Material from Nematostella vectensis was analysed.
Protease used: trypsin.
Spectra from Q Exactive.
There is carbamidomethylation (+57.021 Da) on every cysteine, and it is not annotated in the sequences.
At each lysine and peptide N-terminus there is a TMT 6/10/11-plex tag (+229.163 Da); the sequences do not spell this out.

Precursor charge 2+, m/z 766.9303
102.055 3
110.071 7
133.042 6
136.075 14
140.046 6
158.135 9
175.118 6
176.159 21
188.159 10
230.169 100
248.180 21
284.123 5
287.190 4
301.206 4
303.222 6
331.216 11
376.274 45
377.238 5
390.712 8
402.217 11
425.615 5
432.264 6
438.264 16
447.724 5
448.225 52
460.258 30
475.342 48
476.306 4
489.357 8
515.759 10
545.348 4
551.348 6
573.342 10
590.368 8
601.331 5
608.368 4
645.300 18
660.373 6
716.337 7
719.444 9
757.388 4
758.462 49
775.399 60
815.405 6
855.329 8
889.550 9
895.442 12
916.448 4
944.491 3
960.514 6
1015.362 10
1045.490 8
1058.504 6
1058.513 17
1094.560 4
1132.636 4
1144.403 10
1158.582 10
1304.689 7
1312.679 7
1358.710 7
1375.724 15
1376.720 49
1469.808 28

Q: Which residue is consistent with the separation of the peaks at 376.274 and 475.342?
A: gap=99.068; residue=valine (V); residue mass=99.068

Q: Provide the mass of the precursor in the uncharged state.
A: Applying (m/z − 1.00728) × 2 yields 1531.846 Da.

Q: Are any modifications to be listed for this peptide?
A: No modification to report.

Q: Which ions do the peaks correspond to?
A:
y1	376.274
y2	475.342
y3	590.368
y5	758.462
y7	960.514
b1	331.216
b2	460.258
b3	573.342
b4	660.373
b5	775.399
b8	1058.513
b5-H2O	757.388
a1	303.222
a2	432.264
a3	545.348
int DPA	284.123
Imm-E	102.055
whole tag	230.169

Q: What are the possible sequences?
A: {"TEISDPADVK": "confident, 99%"}

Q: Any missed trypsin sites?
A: Zero missed sites.